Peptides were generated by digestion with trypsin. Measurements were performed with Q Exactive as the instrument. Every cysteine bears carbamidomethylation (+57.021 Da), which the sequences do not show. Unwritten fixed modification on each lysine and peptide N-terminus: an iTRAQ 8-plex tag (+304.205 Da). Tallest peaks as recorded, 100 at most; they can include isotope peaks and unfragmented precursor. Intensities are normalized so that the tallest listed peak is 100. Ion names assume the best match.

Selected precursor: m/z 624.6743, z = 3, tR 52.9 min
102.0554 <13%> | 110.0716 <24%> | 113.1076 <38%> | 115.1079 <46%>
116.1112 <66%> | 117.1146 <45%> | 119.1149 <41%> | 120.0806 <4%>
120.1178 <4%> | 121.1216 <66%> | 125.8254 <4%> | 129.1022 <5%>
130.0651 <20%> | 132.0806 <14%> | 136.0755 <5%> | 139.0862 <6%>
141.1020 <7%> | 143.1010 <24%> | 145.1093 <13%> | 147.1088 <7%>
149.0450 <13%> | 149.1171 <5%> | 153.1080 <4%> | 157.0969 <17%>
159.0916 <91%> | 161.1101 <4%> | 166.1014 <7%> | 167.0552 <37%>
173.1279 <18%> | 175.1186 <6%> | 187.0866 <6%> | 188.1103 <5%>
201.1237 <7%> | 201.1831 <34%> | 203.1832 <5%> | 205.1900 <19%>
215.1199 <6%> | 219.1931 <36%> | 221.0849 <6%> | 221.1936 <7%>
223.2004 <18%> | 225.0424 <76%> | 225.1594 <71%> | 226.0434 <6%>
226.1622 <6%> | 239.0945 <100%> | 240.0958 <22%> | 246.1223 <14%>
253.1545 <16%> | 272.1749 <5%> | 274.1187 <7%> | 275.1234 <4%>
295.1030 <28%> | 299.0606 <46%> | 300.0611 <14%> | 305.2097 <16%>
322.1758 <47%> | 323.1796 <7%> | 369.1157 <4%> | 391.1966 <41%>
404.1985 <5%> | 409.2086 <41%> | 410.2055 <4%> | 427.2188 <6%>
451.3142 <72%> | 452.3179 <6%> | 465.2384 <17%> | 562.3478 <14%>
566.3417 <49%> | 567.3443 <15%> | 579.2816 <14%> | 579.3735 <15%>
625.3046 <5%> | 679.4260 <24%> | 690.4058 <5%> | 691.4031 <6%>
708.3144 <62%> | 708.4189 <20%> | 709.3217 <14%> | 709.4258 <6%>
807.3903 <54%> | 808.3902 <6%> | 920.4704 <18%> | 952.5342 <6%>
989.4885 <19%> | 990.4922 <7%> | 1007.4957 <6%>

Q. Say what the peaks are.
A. 451.31 is y1+, 566.34 is y2+, 679.43 is y3+, 952.53 is y5+, 465.24 is b1+, 579.28 is b2+, 708.31 is b3+, 807.39 is b4+, 920.47 is b5+, 1007.50 is b6+, 989.49 is b6-H2O+, 102.06 is imm E, 159.09 is imm W, 305.21 is cleaved tag, 113.11 is tag reporter, 115.11 is tag reporter, 116.11 is tag reporter, 117.11 is tag reporter, 119.11 is tag reporter, 120.12 is tag reporter, 121.12 is tag reporter, 452.32 is y1+ isotope, 567.34 is y2+ isotope, 709.32 is b3+ isotope, 808.39 is b4+ isotope, 990.49 is b6-H2O+ isotope

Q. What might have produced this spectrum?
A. CNEVISWLDK
Probability: 99%

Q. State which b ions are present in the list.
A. b1, b2, b3, b4, b5 and b6.